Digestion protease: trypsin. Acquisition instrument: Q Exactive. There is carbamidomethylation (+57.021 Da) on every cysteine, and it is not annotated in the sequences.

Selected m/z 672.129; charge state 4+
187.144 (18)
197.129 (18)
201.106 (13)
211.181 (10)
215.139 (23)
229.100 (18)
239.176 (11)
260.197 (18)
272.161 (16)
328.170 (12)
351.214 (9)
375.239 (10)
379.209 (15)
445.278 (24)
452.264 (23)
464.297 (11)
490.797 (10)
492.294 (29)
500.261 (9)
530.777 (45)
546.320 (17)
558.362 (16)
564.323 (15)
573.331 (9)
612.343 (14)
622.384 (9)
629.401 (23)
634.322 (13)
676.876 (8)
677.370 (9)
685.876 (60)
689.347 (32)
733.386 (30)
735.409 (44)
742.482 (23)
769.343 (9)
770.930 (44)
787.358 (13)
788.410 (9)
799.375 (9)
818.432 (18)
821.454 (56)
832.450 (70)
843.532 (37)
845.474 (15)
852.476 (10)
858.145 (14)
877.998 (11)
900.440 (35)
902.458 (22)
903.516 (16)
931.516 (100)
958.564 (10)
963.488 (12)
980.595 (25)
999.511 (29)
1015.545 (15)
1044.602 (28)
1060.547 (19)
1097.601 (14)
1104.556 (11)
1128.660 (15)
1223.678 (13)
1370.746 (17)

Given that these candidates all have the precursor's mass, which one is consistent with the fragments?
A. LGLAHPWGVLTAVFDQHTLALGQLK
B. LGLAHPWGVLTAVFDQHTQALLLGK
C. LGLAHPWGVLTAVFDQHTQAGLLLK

LGLAHPWGVLTAVFDQHTLALGQLK, listed as A.

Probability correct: 99%
Identified fragments:
  931.52 b9+
  832.45 b8+
  685.88 y12++
  821.45 y15++
  735.41 y13++
  770.93 y14++
  843.53 y8+
  492.29 b5+
  1044.60 b10+
  980.60 y9+
  445.28 y4+
  742.48 y7+
  629.40 y6+
  215.14 int LT
  187.14 int LT-CO
  260.20 y2+
  197.13 int LT-H2O
  1370.75 y12+
  546.32 y10-NH3++
  903.52 a9+
  558.36 y5+
  272.16 int TAV
  379.21 b7-H2O++
  564.32 b11-H2O++
  612.34 y11++
  1097.60 y20++
  858.15 y24+++
  1223.68 y11+
  878.00 y16++
  464.30 a5+
  490.80 y9++
  677.37 y12-NH3++
  573.33 b11++
  676.88 y12-H2O++